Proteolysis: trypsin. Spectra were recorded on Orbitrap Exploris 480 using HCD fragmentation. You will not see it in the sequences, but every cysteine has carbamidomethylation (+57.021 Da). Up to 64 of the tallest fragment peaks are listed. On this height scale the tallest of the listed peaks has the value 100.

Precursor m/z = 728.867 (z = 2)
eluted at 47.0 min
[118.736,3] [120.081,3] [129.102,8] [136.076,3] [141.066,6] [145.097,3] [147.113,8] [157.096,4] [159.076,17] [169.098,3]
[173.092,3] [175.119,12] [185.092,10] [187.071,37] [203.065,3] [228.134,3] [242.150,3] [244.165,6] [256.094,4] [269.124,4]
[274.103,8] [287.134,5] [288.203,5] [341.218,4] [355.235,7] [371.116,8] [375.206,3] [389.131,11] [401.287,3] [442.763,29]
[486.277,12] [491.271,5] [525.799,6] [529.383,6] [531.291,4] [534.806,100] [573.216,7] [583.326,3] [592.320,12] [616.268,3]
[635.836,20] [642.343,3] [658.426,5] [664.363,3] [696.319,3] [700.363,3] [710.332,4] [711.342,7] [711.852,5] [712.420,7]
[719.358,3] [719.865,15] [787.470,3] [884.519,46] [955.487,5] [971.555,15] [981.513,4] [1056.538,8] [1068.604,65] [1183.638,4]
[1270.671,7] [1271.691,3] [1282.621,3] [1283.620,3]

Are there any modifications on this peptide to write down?
None to report.

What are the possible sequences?
GESDPSPEEKLLR (confidence 0.99)

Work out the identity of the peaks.
* 157.096 = int(PS-CO)
* 159.076 = a2+
* 175.119 = y1+
* 185.092 = int(PS)
* 187.071 = b2+
* 203.065 = int(SD)
* 256.094 = b3-H2O+
* 274.103 = b3+
* 288.203 = y2+
* 371.116 = b4-H2O+
* 389.131 = b4+
* 401.287 = y3+
* 442.763 = y7++
* 486.277 = y8++
* 525.799 = y9-H2O++
* 529.383 = y4+
* 534.806 = y9++
* 573.216 = b6+
* 592.320 = y10++
* 635.836 = y11++
* 658.426 = y5+
* 700.363 = y12++
* 719.865 = prec-H2O++
* 787.470 = y6+
* 884.519 = y7+
* 971.555 = y8+
* 1068.604 = y9+
* 1183.638 = y10+
* 1270.671 = y11+
* 1282.621 = b12+
* 1283.620 = b12+ isotope

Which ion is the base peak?
m/z 534.806 is due to y9++, that is, the last 9 residues (PSPEEKLLR), charge 2+.

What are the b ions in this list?
b2, b3, b4, b6 and b12.

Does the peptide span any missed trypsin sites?
Yes: after K10 (1 in all).